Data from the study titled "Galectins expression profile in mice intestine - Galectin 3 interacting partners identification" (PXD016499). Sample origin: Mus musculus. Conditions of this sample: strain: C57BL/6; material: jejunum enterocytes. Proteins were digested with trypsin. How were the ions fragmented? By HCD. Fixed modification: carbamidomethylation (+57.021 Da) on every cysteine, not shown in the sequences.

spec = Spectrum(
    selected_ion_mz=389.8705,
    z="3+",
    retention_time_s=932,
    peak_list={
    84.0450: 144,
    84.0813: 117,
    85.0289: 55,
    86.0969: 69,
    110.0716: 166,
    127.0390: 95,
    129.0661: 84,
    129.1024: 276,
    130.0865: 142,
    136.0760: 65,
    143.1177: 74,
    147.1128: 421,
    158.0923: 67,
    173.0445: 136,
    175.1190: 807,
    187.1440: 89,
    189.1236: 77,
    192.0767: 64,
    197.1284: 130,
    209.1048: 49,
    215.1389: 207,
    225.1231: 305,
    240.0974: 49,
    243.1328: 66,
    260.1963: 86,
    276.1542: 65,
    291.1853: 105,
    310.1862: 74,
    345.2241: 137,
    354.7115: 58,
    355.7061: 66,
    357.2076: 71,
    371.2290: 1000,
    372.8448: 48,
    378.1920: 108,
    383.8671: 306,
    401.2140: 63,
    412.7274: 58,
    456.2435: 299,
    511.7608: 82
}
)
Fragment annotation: [(175.1190, "y1"), (291.1853, "y4^2"), (355.7061, "y5^2"), (412.7274, "y6^2"), (456.2435, "y7^2"), (158.0923, "y1-17"), (511.7608, "y8-17^2"), (240.0974, "b2-17"), (383.8671, "parent-18^3"), (84.0450, "E-18 immonium"), (86.0969, "L/I immonium"), (110.0716, "H immonium")]
Best hit: QQSNEHLRR
Probability: 99%
Other candidates: n/a
Molecular formula: C46H78N20O16
Calculated mass: 1166.5905 Da
Precursor mass error: -0.7 ppm
Protein: Alpha-actinin-4 (Actn4, P57780)
Residues: 645-653
Taxon: Mus musculus
Precursor neutral mass: 1166.590 Da
Stretches of unproven order: H6-R8